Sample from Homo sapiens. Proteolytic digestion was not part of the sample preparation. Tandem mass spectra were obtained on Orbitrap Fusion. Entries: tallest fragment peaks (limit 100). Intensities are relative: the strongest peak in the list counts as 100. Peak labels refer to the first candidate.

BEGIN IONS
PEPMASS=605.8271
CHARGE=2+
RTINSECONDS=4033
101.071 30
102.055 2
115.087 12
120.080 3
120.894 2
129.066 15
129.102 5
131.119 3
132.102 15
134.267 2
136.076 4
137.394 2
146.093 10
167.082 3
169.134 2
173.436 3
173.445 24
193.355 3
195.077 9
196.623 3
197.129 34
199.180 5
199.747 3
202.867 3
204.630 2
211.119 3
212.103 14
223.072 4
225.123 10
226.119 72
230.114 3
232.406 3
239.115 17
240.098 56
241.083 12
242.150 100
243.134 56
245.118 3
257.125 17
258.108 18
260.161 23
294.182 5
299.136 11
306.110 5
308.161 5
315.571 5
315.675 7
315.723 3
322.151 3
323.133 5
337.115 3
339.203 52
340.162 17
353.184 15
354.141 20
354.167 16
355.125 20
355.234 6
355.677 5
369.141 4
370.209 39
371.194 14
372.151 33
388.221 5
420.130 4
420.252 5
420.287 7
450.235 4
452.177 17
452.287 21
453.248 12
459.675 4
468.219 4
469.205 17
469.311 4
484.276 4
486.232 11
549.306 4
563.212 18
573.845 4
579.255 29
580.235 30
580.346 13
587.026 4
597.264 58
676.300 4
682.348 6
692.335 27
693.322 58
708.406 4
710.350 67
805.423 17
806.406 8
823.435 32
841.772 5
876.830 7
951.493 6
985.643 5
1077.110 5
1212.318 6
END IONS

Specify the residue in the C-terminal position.
Leucine or isoleucine (L/I)

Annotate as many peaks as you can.
132.102 [y1]; 260.161 [y2]; 388.221 [y3]; 258.108 [b2]; 372.151 [b3]; 469.205 [b4]; 597.264 [b5]; 710.350 [b6]; 823.435 [b7]; 951.493 [b8]; 242.150 [y2-H2O]; 243.134 [y2-NH3]; 370.209 [y3-H2O]; 371.194 [y3-NH3]; 484.276 [y4-NH3]; 240.098 [b2-H2O]; 241.083 [b2-NH3]; 354.141 [b3-H2O]; 355.125 [b3-NH3]; 452.177 [b4-NH3]; 579.255 [b5-H2O]; 580.235 [b5-NH3]; 692.335 [b6-H2O]; 693.322 [b6-NH3]; 805.423 [b7-H2O]; 806.406 [b7-NH3]; 101.071 [a1]; 230.114 [a2]; 682.348 [a6]; 212.103 [NP internal]; 226.119 [PQ internal]; 257.125 [QQ internal]; 339.203 [PQL internal]; 340.162 [NPQ internal]; 355.234 [QLL internal]; 452.287 [PQLL internal]; 453.248 [NPQL internal]; 580.346 [PQLLQ internal]; 708.406 [PQLLQQ internal]; 102.055 [imm E]

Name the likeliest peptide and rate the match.
QENPQLLQQI
Probability: 99%